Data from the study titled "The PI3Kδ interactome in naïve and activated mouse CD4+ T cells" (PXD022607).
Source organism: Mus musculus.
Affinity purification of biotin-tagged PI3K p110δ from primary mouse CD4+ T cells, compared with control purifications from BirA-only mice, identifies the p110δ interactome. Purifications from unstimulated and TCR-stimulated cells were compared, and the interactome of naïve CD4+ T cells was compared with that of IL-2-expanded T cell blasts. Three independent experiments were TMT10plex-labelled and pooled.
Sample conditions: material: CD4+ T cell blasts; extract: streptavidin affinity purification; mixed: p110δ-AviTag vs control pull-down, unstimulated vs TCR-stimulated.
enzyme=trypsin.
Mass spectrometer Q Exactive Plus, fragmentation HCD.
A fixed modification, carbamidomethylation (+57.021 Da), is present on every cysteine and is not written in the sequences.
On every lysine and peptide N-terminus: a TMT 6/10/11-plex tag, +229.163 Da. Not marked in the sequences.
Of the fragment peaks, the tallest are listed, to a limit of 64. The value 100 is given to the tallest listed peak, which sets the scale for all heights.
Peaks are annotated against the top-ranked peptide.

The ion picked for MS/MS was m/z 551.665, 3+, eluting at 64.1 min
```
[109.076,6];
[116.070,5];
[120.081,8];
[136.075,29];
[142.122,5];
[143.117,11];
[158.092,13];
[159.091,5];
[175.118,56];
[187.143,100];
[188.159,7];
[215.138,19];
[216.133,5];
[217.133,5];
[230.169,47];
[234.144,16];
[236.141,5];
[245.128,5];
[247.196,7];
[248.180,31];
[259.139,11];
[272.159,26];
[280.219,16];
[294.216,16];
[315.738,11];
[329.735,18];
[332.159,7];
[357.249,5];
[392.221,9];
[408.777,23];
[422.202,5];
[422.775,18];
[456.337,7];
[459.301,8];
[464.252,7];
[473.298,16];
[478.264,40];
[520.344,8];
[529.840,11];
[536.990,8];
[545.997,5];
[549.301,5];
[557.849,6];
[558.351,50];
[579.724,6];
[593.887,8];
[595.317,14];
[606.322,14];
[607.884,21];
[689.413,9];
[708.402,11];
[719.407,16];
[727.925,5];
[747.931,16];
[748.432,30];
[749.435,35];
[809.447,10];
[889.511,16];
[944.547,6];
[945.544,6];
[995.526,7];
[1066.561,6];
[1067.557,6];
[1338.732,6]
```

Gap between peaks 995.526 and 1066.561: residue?
For a gap of 71.035, the match is alanine (A), with residue mass 71.037.

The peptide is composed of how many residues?
The peptide has 10 residues.

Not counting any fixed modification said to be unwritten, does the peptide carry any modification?
No modification to report.

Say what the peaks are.
175.118 y1, 595.317 y5, 708.402 y6, 809.447 y7, 995.526 y8, 1066.561 y9, 294.216 b1^2, 329.735 b2^2, 422.775 b3^2, 473.298 b4^2, 529.840 b5^2, 558.351 b6^2, 607.884 b7^2, 689.413 b8^2, 158.092 y1-NH3, 259.139 y2-NH3, 422.202 y3-NH3, 272.159 int TLG, 136.075 imm Y, 159.091 imm W, 230.169 whole tag, 1067.557 y9 isotope

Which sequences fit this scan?
KAWTLGVYTR
Confidence: 99%

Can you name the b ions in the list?
b1, b2, b3, b4, b5, b6, b7 and b8.